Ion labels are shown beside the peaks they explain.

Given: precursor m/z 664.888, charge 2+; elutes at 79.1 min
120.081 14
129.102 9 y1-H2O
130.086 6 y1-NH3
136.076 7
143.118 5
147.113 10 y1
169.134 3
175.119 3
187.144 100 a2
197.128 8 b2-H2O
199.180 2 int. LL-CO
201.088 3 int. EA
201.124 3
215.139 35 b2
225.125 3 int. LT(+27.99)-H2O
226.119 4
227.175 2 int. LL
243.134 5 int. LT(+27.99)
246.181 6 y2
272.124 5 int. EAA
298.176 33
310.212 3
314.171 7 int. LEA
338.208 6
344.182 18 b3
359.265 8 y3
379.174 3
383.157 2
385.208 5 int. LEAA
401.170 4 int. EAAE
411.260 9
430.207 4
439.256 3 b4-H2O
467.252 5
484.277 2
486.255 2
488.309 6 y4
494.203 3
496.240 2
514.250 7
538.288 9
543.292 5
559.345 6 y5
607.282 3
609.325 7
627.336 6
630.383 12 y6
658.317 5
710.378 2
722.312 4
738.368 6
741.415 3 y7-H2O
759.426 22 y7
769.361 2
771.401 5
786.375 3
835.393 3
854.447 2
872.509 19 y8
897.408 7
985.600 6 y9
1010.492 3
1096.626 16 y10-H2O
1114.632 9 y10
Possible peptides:
  TLT(+27.99)LLEAAELVK | probable
  (+27.99)-TLTLLEAAELVK | outside chance
Calculated mass: 1327.7599 Da | Explained intensity: 63% | Bond coverage: 10 of 11 | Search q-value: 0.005 | Order not shown by the fragments: T1-L2

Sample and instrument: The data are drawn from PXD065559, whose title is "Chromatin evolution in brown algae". The sample: organism: Undaria pinnatifida; medium: Provasoli enriched seawater; extract: acid-extracted histones, in-gel trypsin digest; method: Orbitrap Astral, data-dependent acquisition. Protease used: trypsin. MS/MS fragmentation: HCD.